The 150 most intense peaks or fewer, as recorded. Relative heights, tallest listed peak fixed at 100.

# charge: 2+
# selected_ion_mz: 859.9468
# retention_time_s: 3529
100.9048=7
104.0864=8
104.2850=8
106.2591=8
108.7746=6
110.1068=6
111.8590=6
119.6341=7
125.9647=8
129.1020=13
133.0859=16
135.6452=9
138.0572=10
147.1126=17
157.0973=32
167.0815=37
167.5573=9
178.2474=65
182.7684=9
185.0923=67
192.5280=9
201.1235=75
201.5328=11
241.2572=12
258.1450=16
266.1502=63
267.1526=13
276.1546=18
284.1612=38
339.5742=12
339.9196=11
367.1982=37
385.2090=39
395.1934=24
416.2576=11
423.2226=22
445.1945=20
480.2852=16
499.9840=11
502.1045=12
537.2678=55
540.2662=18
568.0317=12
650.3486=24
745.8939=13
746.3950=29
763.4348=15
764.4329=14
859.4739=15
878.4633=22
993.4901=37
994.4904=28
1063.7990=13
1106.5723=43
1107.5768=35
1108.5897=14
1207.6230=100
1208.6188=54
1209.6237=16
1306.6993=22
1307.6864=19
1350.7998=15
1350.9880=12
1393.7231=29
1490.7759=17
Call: DLPSVTLDDIINFEK
Probability: 0.99
Monoisotopic mass: 1717.8774 Da; Backbone bonds with an ion: 13 of 14; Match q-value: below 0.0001; Stretches of unproven order: D1-L2
Annotation: y1-H2O at 129.1020, y1 at 147.1126, int(PS-CO) at 157.0973, int(PS-H2O) at 167.0815, int(PS) at 185.0923, a2 at 201.1235, y2-H2O at 258.1450, int(PSV-H2O) at 266.1502, int(PSV-H2O)+i at 267.1526, y2 at 276.1546, int(PSV) at 284.1612, int(PSVT) at 385.2090, b4-H2O at 395.1934, y3 at 423.2226, int(TLDD) at 445.1945, y4 at 537.2678, y5 at 650.3486, y13²⁺ at 745.8939, y6 at 763.4348, y6+i at 764.4329, y7 at 878.4633, y8 at 993.4901, y8+i at 994.4904, y9 at 1106.5723, y9+i at 1107.5768, y9+2i at 1108.5897, y10 at 1207.6230, y10+i at 1208.6188, y10+2i at 1209.6237, y11 at 1306.6993, y12 at 1393.7231, y13 at 1490.7759

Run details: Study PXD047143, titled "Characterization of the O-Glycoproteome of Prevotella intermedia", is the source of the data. The material is from Prevotella intermedia ATCC 25611 = DSM 20706. Conditions of this sample: strain: ATCC 25611. Digest: trypsin. The instrument was Orbitrap Fusion Lumos.